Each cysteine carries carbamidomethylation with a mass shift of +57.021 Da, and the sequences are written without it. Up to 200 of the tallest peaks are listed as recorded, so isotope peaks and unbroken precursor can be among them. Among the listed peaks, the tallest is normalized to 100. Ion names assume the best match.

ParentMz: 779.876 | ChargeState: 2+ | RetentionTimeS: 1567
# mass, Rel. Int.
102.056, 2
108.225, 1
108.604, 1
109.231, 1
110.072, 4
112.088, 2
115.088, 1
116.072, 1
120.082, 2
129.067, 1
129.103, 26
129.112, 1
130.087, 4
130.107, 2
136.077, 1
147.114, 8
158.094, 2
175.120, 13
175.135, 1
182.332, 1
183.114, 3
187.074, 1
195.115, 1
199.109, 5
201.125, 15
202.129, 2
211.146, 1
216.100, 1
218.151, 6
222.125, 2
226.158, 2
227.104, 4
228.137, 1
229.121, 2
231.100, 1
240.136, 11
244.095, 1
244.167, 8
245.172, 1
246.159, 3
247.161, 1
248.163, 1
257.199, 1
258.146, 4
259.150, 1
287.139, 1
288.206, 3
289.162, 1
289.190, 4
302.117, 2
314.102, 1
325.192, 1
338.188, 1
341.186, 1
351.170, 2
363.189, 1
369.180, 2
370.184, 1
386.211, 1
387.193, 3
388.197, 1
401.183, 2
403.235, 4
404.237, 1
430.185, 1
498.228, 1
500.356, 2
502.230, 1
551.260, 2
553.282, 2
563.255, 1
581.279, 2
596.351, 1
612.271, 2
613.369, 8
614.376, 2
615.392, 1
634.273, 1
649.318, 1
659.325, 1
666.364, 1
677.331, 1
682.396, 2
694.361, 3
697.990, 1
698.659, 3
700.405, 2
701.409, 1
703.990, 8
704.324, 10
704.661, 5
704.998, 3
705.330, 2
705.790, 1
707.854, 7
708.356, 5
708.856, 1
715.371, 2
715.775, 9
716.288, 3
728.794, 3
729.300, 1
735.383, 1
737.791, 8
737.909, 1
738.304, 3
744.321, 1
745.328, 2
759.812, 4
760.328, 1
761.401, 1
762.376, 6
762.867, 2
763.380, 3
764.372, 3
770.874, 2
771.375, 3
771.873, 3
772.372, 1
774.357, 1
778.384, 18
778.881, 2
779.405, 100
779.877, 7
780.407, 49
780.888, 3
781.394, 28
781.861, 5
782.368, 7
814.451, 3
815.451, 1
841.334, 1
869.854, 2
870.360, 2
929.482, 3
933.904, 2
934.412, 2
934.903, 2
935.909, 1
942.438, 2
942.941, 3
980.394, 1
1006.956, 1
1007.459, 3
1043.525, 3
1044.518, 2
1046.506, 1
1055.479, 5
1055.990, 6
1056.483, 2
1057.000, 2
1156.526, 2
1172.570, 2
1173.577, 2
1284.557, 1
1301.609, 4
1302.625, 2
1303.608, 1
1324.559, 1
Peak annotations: 147.114 [y1+ +K]; 218.151 [y2+ +A]; 289.190 [y3+ +A]; 403.235 [y4+ +N]; 613.369 [y6+ +PL]; 700.405 [y7+ +S]; 814.451 [y8+ +N]; 929.482 [y9+ +D]; 1043.525 [y10+ +N]; 1172.570 [y11+ +E]; 1301.609 [y12+ +E]; 258.146 [b2+ +EK]; 387.193 [b3+ +E]; 430.185 [b7++]; 1156.526 [b10+ +SPL]; 129.103 [y1-H2O+]; 130.087 [y1-NH3+]; 201.125 [y2-NH3+]; 386.211 [y4-NH3+]; 596.351 [y6-NH3+]; 682.396 [y7-H2O+]; 240.136 [b2-H2O+]; 369.180 [b3-H2O+]; 498.228 [b4-H2O+]; 612.271 [b5-H2O+]; 841.334 [b7-H2O+]; 102.056 [a1+]; 770.874 [p-H2O++]; 771.375 [p-NH3++]; 779.877 [p++]; 325.192 [internal PLN]; 130.107 [y1-H2O+ iso1]; 202.129 [y2-NH3+ iso1]; 259.150 [b2+ iso1]; 370.184 [b3-H2O+ iso1]; 388.197 [b3+ iso1]; 404.237 [y4+ iso1]; 614.376 [y6+ iso1]; 701.409 [y7+ iso1]; 771.873 [p-NH3++ iso1]; 772.372 [p-NH3++ iso2]; 815.451 [y8+ iso1]; 1173.577 [y11+ iso1]
Shortlist:
#1 EKEENDNSPLNAAK 0.99
PTMs: none
Formula: C63H103N19O27
Calculated mass: 1557.7271 Da
Intensity explained: 25%
Cleavages seen: 11 of 13
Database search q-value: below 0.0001
Protein's organism: Candida albicans
Observed mass: 1557.737 Da

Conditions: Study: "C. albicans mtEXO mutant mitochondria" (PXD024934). The sample comes from Candida albicans. The sample: material: isolated mitochondria; extract: FASP trypsin digest. The proteins had been digested by trypsin. MS/MS on LTQ Orbitrap Elite, fragmentation by HCD.